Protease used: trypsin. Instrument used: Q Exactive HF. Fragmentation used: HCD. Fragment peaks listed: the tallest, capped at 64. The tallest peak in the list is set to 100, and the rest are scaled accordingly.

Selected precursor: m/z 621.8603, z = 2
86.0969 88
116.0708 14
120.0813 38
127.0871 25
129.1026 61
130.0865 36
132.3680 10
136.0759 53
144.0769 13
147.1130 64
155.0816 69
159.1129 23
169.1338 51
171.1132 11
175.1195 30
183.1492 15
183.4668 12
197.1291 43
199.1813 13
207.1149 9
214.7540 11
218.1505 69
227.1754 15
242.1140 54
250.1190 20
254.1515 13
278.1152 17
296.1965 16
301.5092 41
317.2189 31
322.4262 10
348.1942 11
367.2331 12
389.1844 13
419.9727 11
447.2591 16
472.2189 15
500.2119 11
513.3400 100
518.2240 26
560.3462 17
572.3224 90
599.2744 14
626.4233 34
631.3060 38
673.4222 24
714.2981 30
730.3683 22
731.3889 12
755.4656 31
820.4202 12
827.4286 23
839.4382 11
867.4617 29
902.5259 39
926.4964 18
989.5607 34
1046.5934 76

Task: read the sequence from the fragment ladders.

At charge 2+, a precursor m/z of 621.8603 gives a neutral mass of 1241.706 Da.

The y ions, taken from the C-terminus, build up from water plus a proton (19.018):
y1 147.1130: +128.0952 = K
y2 218.1505: +71.0375 = A
y3 317.2189: +99.0684 = V
y5 513.3400: +196.1211 = a gap that may be P + V (this step gives no order)
y6 626.4233: +113.0833 = L/I
y7 755.4656: +129.0423 = E
y8 902.5259: +147.0603 = F
y9 989.5607: +87.0348 = S
y10 1046.5934: +57.0327 = G
Beyond the last y ion, up to the whole peptide (MH+): 196.12 = a gap that may be P + V (this step gives no order)

For the b series, read from the N-terminus and start from a proton (1.007):
b2 197.1291: +196.1218 = a gap that may be P + V (this step gives no order)
b3 254.1515: +57.0224 = G
b 730.3683: +476.2168 = a gap (residues unknown)
b 827.4286: +97.0603 = P
b 926.4964: +99.0678 = V
Delta mass, final b ion to full peptide (MH+ minus water): 298.21 = a gap (residues unknown)

Result: (196.1218 Da)GSFELPVVAK, incomplete where a mass is shown. I and L are not distinguished.

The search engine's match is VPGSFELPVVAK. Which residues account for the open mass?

Gap 196.1218 -> VP (196.121)
Whole peptide: calculated 1241.702 Da, measured 1241.706.

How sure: confident
Annotated peaks:
- 86.0969: imm(L/I)
- 120.0813: imm(F)
- 127.0871: int PG-CO
- 129.1026: y1-H2O
- 130.0865: y1-NH3
- 147.1130: y1
- 155.0816: int PG
- 169.1338: a2
- 171.1132: int VA
- 197.1291: b2
- 218.1505: y2
- 242.1140: int PGS
- 254.1515: b3
- 296.1965: int PVV
- 317.2189: y3
- 367.2331: int PVVA
- 389.1844: int PGSF
- 513.3400: y5
- 518.2240: int PGSFE
- 572.3224: y11^2
- 599.2744: b6-H2O
- 626.4233: y6
- 631.3060: int PGSFEL
- 730.3683: b7
- 755.4656: y7
- 827.4286: b8
- 902.5259: y8
- 926.4964: b9
- 989.5607: y9
- 1046.5934: y10